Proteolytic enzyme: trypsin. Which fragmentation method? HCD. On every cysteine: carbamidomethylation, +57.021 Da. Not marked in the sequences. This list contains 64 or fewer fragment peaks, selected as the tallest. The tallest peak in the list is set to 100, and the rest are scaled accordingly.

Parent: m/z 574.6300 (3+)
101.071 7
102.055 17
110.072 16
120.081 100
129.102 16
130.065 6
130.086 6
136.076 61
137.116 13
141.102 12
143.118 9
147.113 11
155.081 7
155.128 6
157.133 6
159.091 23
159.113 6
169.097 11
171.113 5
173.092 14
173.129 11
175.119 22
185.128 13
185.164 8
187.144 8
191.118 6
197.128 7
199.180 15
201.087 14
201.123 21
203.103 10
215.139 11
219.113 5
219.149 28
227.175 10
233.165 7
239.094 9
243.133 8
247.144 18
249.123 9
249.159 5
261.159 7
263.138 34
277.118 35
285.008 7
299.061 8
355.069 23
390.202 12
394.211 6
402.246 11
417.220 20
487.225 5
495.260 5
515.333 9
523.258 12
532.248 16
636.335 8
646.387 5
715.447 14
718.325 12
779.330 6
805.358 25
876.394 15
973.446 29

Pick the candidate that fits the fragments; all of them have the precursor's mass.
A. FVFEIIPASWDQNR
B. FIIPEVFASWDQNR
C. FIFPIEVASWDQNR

Candidate A, FVFEIIPASWDQNR. Matched b and y ions per candidate: 12 for A, 7 for B and 7 for C.

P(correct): 99%
Peak annotations: 101.071 [imm. Q] | 102.055 [imm. E] | 120.081 [imm. F] | 159.091 [imm. W] | 175.119 [y1] | 219.149 [a2] | 247.144 [b2] | 390.202 [int FEI] | 394.211 [b3] | 417.220 [y3] | 487.225 [y8²⁺] | 495.260 [a4] | 523.258 [b4] | 532.248 [y4] | 636.335 [b5] | 718.325 [y5] | 805.358 [y6] | 876.394 [y7] | 973.446 [y8]